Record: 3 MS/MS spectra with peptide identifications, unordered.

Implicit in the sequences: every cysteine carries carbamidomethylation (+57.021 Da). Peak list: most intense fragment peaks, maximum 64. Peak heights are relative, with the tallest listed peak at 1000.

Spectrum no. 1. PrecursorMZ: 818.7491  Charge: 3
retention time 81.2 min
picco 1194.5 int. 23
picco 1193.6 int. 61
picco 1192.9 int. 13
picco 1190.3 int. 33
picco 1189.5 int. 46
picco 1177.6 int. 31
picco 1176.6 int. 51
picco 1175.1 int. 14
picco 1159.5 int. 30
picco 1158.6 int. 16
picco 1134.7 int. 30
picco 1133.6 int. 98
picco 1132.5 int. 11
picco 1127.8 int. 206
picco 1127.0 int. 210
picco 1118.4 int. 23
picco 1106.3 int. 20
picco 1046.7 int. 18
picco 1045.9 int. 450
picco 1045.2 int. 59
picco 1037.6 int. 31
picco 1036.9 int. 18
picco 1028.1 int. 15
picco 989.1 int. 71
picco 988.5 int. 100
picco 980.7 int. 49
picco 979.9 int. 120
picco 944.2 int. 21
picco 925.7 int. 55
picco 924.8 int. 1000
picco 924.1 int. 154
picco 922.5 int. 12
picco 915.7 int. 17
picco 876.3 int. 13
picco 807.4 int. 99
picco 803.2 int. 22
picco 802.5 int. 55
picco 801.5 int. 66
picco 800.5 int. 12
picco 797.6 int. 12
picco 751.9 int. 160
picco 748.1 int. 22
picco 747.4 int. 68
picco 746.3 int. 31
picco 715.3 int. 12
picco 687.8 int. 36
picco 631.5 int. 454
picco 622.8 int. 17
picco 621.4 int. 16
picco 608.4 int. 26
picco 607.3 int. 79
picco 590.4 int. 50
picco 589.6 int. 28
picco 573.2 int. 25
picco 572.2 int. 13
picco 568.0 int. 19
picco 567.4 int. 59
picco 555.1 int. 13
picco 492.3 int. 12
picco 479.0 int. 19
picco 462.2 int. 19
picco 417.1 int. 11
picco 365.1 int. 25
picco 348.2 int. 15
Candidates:
- SNYNQPQELIK[Label:13C(6)]PNWDEELPK[Label:13C(6)] (prob. 0.99)
Mods: a heavy SILAC label on K11 and a heavy SILAC label on K20
Precursor error: -0.4 ppm
Bond coverage: 6 of 19
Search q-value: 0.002
Stretches of unproven order: S1-N2, P6-E8, L9-K11, P12-K20
Peak annotations:
b3+ 365.1
y9++ 567.4
b5+ 607.3
b5+ isotope 608.4
y12++ 747.4
y18+++ 751.9
y15++ 924.8
y16-H2O++ or y16-NH3++ 979.9
y16++ 988.5
y17++ 1045.9
y18++ 1127.0
y9+ 1133.6
y9+ isotope 1134.7

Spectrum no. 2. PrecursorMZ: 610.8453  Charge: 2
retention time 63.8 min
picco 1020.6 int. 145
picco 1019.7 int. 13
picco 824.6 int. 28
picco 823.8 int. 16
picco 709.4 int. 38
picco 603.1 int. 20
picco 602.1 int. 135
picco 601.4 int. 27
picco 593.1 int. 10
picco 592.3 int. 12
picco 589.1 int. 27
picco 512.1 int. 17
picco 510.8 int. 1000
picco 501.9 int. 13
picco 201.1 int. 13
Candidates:
- VTPVDGLEGTVK[Label:13C(6)] (prob. 0.85)
Mods: a heavy SILAC label on K12
Precursor error: +0.4 ppm
Bond coverage: 3 of 11
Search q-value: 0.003
Stretches of unproven order: V1-T2, P3-V4, G6-K12
Peak annotations:
b2+ 201.1
y10++ 510.8
precursor-H2O++ 602.1
y7+ 709.4
y8+ 824.6
y10+ 1020.6

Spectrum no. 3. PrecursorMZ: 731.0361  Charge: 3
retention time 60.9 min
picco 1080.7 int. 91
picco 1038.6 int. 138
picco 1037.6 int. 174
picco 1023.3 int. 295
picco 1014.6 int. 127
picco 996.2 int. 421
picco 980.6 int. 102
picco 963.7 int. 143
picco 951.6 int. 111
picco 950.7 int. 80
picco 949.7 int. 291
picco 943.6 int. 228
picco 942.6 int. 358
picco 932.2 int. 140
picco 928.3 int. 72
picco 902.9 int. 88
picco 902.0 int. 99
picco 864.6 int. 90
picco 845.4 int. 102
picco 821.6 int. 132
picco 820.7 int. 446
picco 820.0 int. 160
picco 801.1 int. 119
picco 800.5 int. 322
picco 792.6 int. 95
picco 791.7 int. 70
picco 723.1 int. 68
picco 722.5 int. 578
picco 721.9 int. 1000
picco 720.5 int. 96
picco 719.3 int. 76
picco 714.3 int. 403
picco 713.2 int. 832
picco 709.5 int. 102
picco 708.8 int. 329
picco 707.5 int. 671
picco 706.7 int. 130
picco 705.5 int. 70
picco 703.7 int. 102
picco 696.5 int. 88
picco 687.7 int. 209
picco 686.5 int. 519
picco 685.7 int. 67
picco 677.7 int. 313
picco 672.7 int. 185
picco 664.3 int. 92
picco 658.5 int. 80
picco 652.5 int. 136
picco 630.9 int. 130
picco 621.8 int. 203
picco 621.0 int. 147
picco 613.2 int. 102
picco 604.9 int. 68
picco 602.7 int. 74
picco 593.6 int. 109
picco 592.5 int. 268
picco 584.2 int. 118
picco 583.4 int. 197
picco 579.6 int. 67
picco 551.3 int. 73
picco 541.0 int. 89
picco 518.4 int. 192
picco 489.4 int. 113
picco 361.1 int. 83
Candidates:
- K[Label:13C(6)]VTGMNNLSCMEIDPSAALK[Label:13C(6)] (prob. 0.99)
Mods: a heavy SILAC label on K1 and a heavy SILAC label on K20
Precursor error: -1.0 ppm
Bond coverage: 9 of 19
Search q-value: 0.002
Stretches of unproven order: K1-L8, P15-A17, L19-K20
Peak annotations:
y10++ 541.0
y6+ 592.5
y6+ isotope 593.6
y11++ 621.0
b11++ 621.8
y12++ 664.3
b12-H2O++ 677.7
b12++ 686.5
y7+ 707.5
b14-H2O++ 791.7
b14++ 800.5
y8+ 820.7
y8+ isotope 821.6
b8+ 864.6
b17++ 928.3
y9+ 949.7
y9+ isotope 950.7
b9+ 951.6
b18++ 963.7
y10+ 1080.7

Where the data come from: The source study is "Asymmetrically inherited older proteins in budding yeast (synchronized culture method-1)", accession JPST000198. The sample is from Saccharomyces cerevisiae. The study looks for older proteins that are asymmetrically kept by budding yeast mother cells during division. Cells were synchronized in G1 with alpha-factor mating pheromone, then grown through one cycle while newly made proteins were labelled with a stable isotope amino acid. Mother and daughter cells were then separated and analysed in three datasets, each split into fractions. Digestion enzyme: trypsin. Which instrument? LTQ Orbitrap. Fragment masses are of low resolution, good to about 0.5 m/z.